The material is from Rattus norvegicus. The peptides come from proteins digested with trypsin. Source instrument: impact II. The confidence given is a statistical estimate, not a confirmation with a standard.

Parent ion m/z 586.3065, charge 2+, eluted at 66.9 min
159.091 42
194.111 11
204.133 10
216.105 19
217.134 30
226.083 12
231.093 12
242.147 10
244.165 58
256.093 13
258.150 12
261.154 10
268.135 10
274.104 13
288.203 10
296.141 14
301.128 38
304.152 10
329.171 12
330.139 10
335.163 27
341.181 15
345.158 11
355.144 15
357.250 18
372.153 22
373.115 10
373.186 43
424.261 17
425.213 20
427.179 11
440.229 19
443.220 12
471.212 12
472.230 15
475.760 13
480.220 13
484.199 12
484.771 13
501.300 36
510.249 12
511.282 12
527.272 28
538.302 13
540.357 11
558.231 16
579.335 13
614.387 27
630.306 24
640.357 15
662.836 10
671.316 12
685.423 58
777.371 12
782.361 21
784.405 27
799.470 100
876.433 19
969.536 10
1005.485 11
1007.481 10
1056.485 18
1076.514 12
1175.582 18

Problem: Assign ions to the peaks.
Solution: 799.470 y8, 244.165 y2, 685.423 y7, 159.091 W immonium, 501.300 y5, 614.387 y6, 357.250 y3, 558.231 b5, 355.144 b3-H2O, 671.316 b6, 345.158 a3, 242.147 y5-H2O^2

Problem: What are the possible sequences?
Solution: DAWNALGSLPK
Confidence: 99%